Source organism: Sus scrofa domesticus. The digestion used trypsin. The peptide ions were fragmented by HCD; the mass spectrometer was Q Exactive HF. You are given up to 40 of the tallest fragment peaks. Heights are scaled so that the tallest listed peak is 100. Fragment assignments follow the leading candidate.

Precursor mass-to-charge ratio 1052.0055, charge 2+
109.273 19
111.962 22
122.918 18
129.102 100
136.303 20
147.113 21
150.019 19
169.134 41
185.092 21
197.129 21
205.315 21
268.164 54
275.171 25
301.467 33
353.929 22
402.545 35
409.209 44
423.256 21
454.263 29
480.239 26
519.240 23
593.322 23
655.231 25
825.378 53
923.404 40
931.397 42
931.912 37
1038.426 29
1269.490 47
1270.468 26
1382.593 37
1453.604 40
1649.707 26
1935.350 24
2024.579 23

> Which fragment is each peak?
147.113 → y1+ +K
275.171 → y2+ +Q
519.240 → y4+ +DE
923.404 → y7+ +FQE
1038.426 → y8+ +D
1269.490 → y10+ +C[Carbamidomethyl]A
1382.593 → y11+ +L
1453.604 → y12+ +A
825.378 → y14++ +PV
454.263 → b4+
129.102 → y1-H2O+
268.164 → internal-PVA
409.209 → internal-PDPV

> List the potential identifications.
1. LKPDPVALC[Carbamidomethyl]ADFQEDEQK [0.99]

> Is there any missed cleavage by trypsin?
Missed sites: 0.